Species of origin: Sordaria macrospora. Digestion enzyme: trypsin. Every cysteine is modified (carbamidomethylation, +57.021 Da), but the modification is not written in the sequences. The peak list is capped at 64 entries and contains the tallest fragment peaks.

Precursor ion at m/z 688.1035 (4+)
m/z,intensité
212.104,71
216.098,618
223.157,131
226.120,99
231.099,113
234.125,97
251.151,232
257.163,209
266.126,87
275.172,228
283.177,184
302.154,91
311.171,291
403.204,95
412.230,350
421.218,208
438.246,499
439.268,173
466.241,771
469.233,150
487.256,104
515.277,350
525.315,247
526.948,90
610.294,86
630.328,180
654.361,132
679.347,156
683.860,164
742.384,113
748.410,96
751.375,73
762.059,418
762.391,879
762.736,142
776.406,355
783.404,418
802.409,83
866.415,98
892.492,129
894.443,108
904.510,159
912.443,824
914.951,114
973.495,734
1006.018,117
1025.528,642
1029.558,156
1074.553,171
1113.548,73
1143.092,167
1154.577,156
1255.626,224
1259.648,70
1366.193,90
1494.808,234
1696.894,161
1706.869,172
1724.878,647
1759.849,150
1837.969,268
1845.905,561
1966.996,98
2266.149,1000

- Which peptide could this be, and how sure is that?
  TNLHPGGVKPQVEHTELEEELHQK, 99%

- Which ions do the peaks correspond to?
    212.10 internal PGG
  216.10 b2
  223.16 internal LH-CO
  226.12 internal PQ
  231.10 internal TE
  251.15 internal LH
  257.16 y2-H2O
  266.13 internal HQ
  275.17 y2
  302.15 b6-NH3++
  311.17 b3-H2O
  412.23 y3
  438.25 a4
  439.27 internal PGGVK
  466.24 b4
  525.32 y4
  654.36 y5
  748.41 a8
  762.06 y20+++
  762.39 y20+++ isotope
  776.41 b8
  783.40 y6
  866.42 y14-NH3++
  894.44 y7-H2O
  904.51 b9
  912.44 y7
  914.95 y15-NH3++
  1025.53 y8
  1154.58 y9
  1255.63 y10
  1494.81 b14
  1706.87 b16-H2O
  1724.88 b16
  1837.97 b17
  1845.91 y15
  1967.00 b18
  2266.15 y20-H2O

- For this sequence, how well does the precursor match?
  Error in ppm: +0.6 (calculated m/z 688.1031).

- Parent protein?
  Phosphoenolpyruvate carboxykinase (ATP) (SMACR_00695, A0A8S8ZZC0), residues 37 to 60.

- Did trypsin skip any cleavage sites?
  Count: 0.